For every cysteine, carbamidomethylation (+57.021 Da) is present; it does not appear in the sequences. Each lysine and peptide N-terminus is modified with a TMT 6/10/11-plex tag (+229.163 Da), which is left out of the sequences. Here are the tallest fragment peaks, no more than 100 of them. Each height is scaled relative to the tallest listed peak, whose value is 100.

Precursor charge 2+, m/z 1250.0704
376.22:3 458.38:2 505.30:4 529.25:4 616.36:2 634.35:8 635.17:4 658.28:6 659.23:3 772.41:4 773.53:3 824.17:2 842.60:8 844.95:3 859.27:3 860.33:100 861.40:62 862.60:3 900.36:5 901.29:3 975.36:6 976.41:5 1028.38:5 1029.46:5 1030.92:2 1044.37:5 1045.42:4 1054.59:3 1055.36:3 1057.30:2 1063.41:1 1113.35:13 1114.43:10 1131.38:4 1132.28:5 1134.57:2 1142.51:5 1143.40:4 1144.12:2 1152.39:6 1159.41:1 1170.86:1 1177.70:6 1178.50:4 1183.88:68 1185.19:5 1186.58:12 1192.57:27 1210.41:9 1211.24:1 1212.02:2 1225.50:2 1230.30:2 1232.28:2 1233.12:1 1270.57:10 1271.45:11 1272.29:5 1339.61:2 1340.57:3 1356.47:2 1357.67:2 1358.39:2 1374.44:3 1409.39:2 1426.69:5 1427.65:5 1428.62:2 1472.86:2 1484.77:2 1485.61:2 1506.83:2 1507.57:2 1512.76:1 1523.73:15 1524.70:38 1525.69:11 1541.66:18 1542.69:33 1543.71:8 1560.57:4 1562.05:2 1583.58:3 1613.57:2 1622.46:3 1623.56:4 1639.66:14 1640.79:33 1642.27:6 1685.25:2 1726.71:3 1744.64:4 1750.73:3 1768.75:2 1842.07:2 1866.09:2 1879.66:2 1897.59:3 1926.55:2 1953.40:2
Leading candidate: EVAENQQNQSS(ph)DPEEEK (0.50) or EVAENQQNQS(ph)SDPEEEK (0.50)
Localization is not certain.
Species: Homo sapiens
Annotated peaks (first sequence): y1+ at 376.22, y2+ at 505.30, b3+ at 529.25, y3+ at 634.35, y3+ M+1 at 635.17, b4+ at 658.28, b4+ M+1 at 659.23, b5+ at 772.41, y5+ at 860.33, y5+ M+1 at 861.40, b6+ at 900.36, b6+ M+1 at 901.29, y6+ at 975.36, b7+ at 1028.38, y7-H3PO4+ at 1044.37, y8-H3PO4+ at 1131.38, b9+ at 1270.57, b11-H3PO4+ at 1426.69, b11-H3PO4+ M+1 at 1427.65, b11-NH3+ at 1507.57, b11+ at 1524.70, b11+ M+1 at 1525.69, b12-H3PO4+ at 1541.66, b12+ at 1639.66

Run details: The biological source of the sample is Homo sapiens. The sample: strain: HEK293T; material: cells; extract: phosphopeptide enrichment (Fe-NTA); fraction: 1. Proteolytic enzyme: trypsin. Precursors were fragmented using CID; instrument: Orbitrap Fusion Lumos. MS2 resolution: low (0.5 m/z tolerance).